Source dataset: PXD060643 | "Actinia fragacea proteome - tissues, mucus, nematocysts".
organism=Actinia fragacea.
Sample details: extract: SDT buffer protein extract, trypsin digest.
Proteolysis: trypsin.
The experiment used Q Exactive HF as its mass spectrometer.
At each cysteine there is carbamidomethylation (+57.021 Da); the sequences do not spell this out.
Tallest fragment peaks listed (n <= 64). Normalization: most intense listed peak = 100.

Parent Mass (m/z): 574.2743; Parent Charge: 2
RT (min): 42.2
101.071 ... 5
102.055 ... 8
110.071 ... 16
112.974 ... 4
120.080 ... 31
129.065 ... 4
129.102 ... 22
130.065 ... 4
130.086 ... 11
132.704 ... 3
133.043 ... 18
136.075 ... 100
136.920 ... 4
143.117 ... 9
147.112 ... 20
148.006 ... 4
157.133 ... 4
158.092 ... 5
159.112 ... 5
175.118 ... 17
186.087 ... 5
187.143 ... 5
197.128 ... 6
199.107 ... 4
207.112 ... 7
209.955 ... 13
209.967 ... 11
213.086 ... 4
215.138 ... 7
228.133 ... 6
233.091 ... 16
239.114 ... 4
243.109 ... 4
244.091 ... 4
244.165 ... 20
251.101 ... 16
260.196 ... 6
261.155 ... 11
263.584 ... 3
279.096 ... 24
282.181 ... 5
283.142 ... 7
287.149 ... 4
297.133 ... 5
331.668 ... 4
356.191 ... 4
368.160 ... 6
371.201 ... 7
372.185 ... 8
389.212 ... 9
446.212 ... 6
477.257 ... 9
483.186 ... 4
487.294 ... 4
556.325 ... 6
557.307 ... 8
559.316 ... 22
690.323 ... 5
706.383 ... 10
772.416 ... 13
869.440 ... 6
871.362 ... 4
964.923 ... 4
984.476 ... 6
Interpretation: YDYFGIQNK
Match confidence: high, 99%
Elemental formula: C54H74N12O16
Cleavages seen: 7 of 8
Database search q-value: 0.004
Peptide ends: one end was not made by the enzyme
Residues the ladder does not order: G5-I6
Annotated peaks:
y1: 147.112
y2: 261.155
y3: 389.212
y5: 559.316
y6: 706.383
y7: 869.440
y8: 984.476
b2: 279.096
y1-H2O: 129.102
y1-NH3: 130.086
y3-H2O: 371.201
y3-NH3: 372.185
a2: 251.101
QN internal: 243.109
IQN internal: 356.191
YFG internal: 368.160
DYFG internal: 483.186
Q immonium: 101.071
F immonium: 120.080
Y immonium: 136.075